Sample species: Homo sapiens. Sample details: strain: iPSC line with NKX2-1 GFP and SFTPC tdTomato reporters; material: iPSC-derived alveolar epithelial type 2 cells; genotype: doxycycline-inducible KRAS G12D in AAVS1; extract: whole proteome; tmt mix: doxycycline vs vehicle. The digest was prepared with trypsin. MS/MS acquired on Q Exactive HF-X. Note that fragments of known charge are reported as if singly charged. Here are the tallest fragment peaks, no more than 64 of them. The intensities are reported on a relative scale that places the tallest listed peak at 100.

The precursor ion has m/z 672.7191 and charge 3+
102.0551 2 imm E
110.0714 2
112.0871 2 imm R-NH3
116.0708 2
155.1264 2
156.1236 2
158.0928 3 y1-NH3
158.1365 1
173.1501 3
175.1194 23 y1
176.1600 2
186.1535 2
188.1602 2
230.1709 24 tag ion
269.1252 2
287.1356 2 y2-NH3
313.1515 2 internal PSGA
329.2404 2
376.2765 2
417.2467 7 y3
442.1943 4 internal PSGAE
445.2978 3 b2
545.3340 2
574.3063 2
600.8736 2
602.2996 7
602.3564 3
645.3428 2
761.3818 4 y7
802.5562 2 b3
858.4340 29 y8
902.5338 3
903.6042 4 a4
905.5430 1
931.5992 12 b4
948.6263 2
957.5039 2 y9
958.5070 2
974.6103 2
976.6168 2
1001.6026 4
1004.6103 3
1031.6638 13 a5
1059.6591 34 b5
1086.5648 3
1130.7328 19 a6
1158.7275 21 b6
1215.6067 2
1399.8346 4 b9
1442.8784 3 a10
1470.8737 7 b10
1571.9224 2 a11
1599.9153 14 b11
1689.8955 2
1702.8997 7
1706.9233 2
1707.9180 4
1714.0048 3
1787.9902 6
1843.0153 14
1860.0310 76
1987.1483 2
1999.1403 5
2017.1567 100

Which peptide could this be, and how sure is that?
- SK[+229.1629]K[+229.1629]EQVPSGAELER (prob. 99%)

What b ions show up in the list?
b2, b3, b4, b5, b6, b9, b10 and b11.

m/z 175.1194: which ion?
What appears at m/z 175.1194 is y1, namely the last residue (R), charge 1+.

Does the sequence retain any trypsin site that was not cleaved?
The chain stayed uncut after K2 and K3, which makes 2.

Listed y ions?
y1, y3, y7, y8 and y9.